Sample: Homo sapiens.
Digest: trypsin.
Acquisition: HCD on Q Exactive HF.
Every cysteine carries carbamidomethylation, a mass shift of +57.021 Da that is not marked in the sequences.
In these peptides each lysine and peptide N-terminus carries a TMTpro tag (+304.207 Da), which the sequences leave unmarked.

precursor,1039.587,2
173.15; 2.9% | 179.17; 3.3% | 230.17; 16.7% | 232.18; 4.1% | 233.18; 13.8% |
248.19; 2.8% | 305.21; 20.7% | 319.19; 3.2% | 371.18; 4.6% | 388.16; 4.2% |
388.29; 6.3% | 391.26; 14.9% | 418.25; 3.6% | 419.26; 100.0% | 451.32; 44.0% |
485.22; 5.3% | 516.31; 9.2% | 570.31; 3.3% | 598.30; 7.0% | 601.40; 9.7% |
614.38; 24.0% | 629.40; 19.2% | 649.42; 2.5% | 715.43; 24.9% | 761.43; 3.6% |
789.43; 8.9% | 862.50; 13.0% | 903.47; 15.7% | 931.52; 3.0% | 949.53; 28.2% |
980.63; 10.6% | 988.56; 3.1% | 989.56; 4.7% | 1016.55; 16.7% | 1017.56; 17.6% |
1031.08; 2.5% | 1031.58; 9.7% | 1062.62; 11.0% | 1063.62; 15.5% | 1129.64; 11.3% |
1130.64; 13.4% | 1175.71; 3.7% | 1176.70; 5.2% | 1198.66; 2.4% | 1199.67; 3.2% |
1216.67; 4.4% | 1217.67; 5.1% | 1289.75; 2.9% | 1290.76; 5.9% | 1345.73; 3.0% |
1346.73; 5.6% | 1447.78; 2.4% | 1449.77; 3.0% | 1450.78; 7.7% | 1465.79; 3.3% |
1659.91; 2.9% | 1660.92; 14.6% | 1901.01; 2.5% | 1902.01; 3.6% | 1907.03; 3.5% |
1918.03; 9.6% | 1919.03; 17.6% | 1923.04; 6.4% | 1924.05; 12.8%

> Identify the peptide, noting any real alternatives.
NPLCNLLSFTYK
Conf.: 99%
Alternatives: nothing close

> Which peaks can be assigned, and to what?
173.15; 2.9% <none> | 179.17; 3.3% <none> | 230.17; 16.7% <none> | 232.18; 4.1% <none> | 233.18; 13.8% <none> |
248.19; 2.8% <none> | 305.21; 20.7% <whole tag> | 319.19; 3.2% <none> | 371.18; 4.6% <int. PLC> | 388.16; 4.2% <int. LCN> |
388.29; 6.3% <none> | 391.26; 14.9% <a1> | 418.25; 3.6% <none> | 419.26; 100.0% <b1> | 451.32; 44.0% <y1> |
485.22; 5.3% <int. PLCN> | 516.31; 9.2% <b2> | 570.31; 3.3% <none> | 598.30; 7.0% <int. PLCNL> | 601.40; 9.7% <a3> |
614.38; 24.0% <y2> | 629.40; 19.2% <b3> | 649.42; 2.5% <none> | 715.43; 24.9% <y3> | 761.43; 3.6% <a4> |
789.43; 8.9% <b4> | 862.50; 13.0% <y4> | 903.47; 15.7% <b5> | 931.52; 3.0% <y5-H2O> | 949.53; 28.2% <y5> |
980.63; 10.6% <none> | 988.56; 3.1% <a6> | 989.56; 4.7% <none> | 1016.55; 16.7% <b6> | 1017.56; 17.6% <b6 isotope> |
1031.08; 2.5% <precursor-NH3++> | 1031.58; 9.7% <none> | 1062.62; 11.0% <y6> | 1063.62; 15.5% <none> | 1129.64; 11.3% <b7> |
1130.64; 13.4% <b7 isotope> | 1175.71; 3.7% <y7> | 1176.70; 5.2% <none> | 1198.66; 2.4% <b8-H2O> | 1199.67; 3.2% <b8-H2O isotope> |
1216.67; 4.4% <b8> | 1217.67; 5.1% <b8 isotope> | 1289.75; 2.9% <y8> | 1290.76; 5.9% <none> | 1345.73; 3.0% <b9-H2O> |
1346.73; 5.6% <none> | 1447.78; 2.4% <none> | 1449.77; 3.0% <y9> | 1450.78; 7.7% <none> | 1465.79; 3.3% <none> |
1659.91; 2.9% <y11> | 1660.92; 14.6% <none> | 1901.01; 2.5% <none> | 1902.01; 3.6% <none> | 1907.03; 3.5% <none> |
1918.03; 9.6% <none> | 1919.03; 17.6% <none> | 1923.04; 6.4% <none> | 1924.05; 12.8% <none>

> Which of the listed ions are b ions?
b1, b2, b3, b4, b5, b6, b7 and b8.